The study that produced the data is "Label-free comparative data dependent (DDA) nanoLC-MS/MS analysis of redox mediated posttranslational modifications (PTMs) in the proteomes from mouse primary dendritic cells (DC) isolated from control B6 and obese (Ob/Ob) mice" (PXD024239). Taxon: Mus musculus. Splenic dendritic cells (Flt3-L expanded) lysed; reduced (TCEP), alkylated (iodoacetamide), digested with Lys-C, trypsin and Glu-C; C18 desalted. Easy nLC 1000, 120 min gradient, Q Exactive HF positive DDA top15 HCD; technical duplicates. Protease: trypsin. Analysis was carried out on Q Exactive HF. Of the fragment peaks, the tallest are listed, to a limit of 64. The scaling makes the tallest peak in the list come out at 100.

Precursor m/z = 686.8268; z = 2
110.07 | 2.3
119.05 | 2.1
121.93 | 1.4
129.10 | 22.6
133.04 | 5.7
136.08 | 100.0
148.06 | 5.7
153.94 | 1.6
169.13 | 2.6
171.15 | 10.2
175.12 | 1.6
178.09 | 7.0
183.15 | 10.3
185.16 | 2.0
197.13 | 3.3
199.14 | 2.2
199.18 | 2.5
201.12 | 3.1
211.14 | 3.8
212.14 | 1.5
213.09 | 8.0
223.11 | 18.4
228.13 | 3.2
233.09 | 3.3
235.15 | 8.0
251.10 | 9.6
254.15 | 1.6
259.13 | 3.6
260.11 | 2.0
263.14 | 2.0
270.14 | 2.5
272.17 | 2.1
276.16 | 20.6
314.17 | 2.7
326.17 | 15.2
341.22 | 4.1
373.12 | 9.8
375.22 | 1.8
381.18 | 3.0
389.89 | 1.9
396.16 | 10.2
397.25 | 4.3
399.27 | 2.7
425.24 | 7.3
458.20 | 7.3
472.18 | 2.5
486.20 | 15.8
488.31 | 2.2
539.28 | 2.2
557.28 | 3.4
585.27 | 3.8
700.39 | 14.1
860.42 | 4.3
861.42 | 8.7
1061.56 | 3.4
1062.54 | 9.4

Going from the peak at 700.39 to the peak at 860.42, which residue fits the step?
Gap: 160.03 | Match: cysteine (C) with carbamidomethylation | Residue mass: 160.03

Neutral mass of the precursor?
The calculation (m/z − 1.00728) × 2 returns 1371.639 Da.

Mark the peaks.
148.06 y1; 276.16 y2; 375.22 y3; 488.31 y4; 700.39 y6; 860.42 y7; 251.10 b2; 259.13 y2-NH3; 233.09 b2-H2O; 396.16 b3-H2O; 223.11 a2; 213.09 internal PD; 260.11 internal VC[+57.0215]; 326.17 internal PDL; 373.12 internal C[+57.0215]PD; 425.24 internal PDLV; 472.18 internal VC[+57.0215]PD; 486.20 internal C[+57.0215]PDL; 133.04 imm C(cam); 136.08 imm Y

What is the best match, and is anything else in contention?
YSYVC[+57.0215]PDLVKE, probability 99%

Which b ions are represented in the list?
b2.